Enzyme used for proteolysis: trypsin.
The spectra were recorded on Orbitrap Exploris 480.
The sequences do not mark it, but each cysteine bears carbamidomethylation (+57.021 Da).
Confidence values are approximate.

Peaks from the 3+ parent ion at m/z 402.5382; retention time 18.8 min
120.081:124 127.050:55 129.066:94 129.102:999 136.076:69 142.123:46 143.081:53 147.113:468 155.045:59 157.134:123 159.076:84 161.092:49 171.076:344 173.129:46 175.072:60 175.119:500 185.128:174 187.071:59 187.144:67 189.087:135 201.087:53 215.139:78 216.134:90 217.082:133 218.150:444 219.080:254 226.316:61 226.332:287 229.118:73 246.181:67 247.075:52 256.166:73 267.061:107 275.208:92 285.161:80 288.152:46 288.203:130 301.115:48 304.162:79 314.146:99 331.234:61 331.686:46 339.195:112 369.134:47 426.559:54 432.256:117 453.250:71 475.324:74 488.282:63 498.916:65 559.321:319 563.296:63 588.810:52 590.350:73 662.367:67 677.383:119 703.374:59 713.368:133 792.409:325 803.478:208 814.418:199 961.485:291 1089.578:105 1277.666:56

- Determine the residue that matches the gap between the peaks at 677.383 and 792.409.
  The residue mass of aspartate (D) is 115.027, which matches the gap of 115.026.

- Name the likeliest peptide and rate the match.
  NGEIDSDTVKK
How sure: 99%
Could also be: none found

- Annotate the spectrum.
  129.102	y1-H2O
147.113	y1
155.045	b2-NH3
275.208	y2
301.115	b3
339.195	y6²⁺
453.250	y8²⁺
475.324	y4
590.350	y5
677.383	y6
792.409	y7
Looks chimeric with: LTDTSKFTGSHKER [z=4] - y1 175.119, b2 215.139, y2 304.162, y3 432.256, y6 713.368, y7 814.418, y8 961.485, y9 1089.578, y11 1277.666